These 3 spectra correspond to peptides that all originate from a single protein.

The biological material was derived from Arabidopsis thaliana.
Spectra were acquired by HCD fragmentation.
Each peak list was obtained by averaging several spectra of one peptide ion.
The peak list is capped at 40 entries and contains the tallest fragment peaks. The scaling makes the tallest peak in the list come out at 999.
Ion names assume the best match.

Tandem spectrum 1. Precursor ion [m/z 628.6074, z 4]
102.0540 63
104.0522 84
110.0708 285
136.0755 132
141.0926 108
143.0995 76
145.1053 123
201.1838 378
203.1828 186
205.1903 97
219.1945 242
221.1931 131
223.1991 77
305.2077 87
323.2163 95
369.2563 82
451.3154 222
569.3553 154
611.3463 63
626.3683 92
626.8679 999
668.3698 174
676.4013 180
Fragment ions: 451.3154: y1 +K[iTRAQ8plex], 611.3463: y2 +C[Carbamidomethyl], 668.3698: y3 +G, 369.2563: b1++ +[iTRAQ8plex]-K[iTRAQ8plex], 569.3553: b5++, 626.8679: b6++ +D, 676.4013: b7++ +V, 104.0522: imm(M), 305.2077: whole tag
Potential peptides:
#1 [iTRAQ8plex]-K[iTRAQ8plex]LTADDVFMTLGC[Carbamidomethyl]K[iTRAQ8plex]	almost certain, 99%

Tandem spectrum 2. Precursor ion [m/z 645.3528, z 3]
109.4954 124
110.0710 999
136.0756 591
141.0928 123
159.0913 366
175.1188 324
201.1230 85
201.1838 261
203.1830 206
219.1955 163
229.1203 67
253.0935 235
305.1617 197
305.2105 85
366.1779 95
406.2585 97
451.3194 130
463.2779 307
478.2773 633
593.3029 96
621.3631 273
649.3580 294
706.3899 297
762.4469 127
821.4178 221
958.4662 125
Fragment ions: 175.1188: y1 +R, 478.2773: y4 +GVF, 593.3029: y5 +D, 706.3899: y6 +L, 821.4178: y7 +D, 958.4662: y8 +H, 406.2585: b1 +[iTRAQ8plex]-T, 463.2779: b2 +G, 649.3580: b3 +W, 762.4469: b4 +L, 305.1617: y2-NH3, 621.3631: a3, 201.1230: int. DL-CO, 229.1203: int. DL, 253.0935: int. HD, 366.1779: int. LHD, 110.0710: imm(H), 159.0913: imm(W), 305.2105: whole tag
Potential peptides:
#1 [iTRAQ8plex]-TGWLTLHDLDGVFR	almost certain, 99%

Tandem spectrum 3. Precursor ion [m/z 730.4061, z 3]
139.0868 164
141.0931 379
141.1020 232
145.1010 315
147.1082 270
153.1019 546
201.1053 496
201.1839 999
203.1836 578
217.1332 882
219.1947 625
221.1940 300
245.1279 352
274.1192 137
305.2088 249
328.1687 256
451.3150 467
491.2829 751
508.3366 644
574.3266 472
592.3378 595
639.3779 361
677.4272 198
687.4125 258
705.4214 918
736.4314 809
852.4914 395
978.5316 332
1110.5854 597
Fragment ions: 451.3150: y1 +K[iTRAQ8plex], 508.3366: y2 +G, 639.3779: y3 +M, 736.4314: y4 +P, 592.3378: b2 +[iTRAQ8plex]-WT, 705.4214: b3 +L, 852.4914: b4 +F, 1110.5854: b7 +GSN, 574.3266: b2-H2O, 687.4125: b3-H2O, 978.5316: b6-H2O, 677.4272: a3, 217.1332: int. PF-CO, 245.1279: int. PF, 328.1687: int. VPM, 305.2088: whole tag
Potential peptides:
#1 [iTRAQ8plex]-WTLFGSNPFVPMGK[iTRAQ8plex]	almost certain, 99%

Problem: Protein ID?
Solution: Cystine lyase CORI3 (CORI3, Q9SUR6).

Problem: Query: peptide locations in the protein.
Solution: KLTADDVFMTLGCK (97-110), WTLFGSNPFVPMGK (217-230), TGWLTLHDLDGVFR (254-267).

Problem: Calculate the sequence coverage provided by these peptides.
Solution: 42 of 422 residues; coverage 10%.